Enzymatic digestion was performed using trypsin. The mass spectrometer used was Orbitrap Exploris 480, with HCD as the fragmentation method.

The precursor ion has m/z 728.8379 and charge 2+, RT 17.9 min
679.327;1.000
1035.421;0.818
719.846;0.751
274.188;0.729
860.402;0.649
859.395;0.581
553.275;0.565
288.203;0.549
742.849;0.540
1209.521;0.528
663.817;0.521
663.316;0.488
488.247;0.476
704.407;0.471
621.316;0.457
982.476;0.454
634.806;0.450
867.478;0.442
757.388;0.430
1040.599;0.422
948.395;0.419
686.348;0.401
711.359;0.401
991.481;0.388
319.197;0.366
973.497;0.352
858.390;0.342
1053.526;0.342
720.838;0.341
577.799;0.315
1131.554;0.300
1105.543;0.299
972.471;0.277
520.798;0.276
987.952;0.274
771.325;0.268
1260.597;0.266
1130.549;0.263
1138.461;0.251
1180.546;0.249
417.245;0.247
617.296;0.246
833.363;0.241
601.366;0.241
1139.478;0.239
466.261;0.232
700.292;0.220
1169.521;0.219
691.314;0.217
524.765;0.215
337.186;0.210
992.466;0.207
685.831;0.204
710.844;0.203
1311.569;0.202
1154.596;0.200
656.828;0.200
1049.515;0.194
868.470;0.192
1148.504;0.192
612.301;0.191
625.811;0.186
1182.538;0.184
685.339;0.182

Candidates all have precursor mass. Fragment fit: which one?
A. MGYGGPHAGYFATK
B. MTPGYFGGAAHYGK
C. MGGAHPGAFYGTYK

Answer: A (MGYGGPHAGYFATK). Matched b and y ion counts: 12 for A, 1 for B and 2 for C.

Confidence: 99%
Fragment annotation:
553.28: y11++
1209.52: b12
663.82: y13++ isotope
663.32: y13++
634.81: y12++
757.39: y7
686.35: y6
319.20: y3
973.50: y9-H2O
1105.54: y11
771.33: b8
466.26: y4
700.29: b7
524.77: y10++
612.30: y5-NH3